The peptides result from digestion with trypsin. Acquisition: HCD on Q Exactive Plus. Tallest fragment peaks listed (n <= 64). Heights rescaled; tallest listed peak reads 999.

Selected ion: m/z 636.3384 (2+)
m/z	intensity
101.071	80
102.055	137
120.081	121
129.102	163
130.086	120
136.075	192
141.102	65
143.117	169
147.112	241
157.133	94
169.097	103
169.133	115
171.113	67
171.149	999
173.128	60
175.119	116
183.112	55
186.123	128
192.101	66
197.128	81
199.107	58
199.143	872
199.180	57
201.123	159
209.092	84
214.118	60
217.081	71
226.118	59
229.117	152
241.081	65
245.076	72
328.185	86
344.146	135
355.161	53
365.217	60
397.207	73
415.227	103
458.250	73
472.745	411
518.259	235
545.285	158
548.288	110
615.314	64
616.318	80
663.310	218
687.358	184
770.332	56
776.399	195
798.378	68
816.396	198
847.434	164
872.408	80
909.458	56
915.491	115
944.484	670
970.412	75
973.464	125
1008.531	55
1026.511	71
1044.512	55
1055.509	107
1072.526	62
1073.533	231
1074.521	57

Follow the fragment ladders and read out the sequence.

Precursor: m/z 636.3384; charge: 2+; neutral mass: 1270.662 Da.

y ladder from the C-terminus, baseline water + proton = 19.018:
y1 147.112: +128.094 = K
y ion 548.288: +401.176 = a gap (residues unknown)
y ion 663.310: +115.022 = D
y ion 776.399: +113.089 = L/I
y ion 847.434: +71.035 = A
y ion 944.484: +97.050 = P
y ion 1073.533: +129.049 = E
From the last y ion to the whole peptide (MH+): 198.14 = a mass that would fit V + V

The b-ion series, read from the N-terminus, with a start of 1.007 (one proton):
b2 199.143: +198.136 = a mass that would fit V + V
b3 328.185: +129.042 = E

So far the sequence reads <198.136>EPALD<401.176>K, with masses in place of the unread parts. L is written for L/I.

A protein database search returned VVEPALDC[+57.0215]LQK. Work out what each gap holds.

198.136 = VV (calculated 198.137)
401.176 = C[+57.0215]LQ (calculated 401.173)
Total: 1270.659 Da calculated, 1270.662 Da from the precursor.

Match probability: 0.99
Peak labels: {"y1": 147.112, "y4": 548.288, "y5": 663.310, "y6": 776.399, "y7": 847.434, "y8": 944.484, "y8^2+": 472.745, "y9": 1073.533, "b2": 199.143, "b3": 328.185, "y1-H2O": 129.102, "y1-NH3": 130.086, "y9-H2O": 1055.509, "a2": 171.149, "int(PA-CO)": 141.102, "int(PA)": 169.097, "int(VEPA)": 397.207, "imm Q": 101.071, "imm E": 102.055}
Further peaks fit a co-eluting peptide: LDDLEAAPAAMR/2 at m/z 636.82, with y1 175.119, b2 229.117, b3 344.146, y5 545.285, y6 616.318, y7 687.358, y8 816.396, y10 1044.512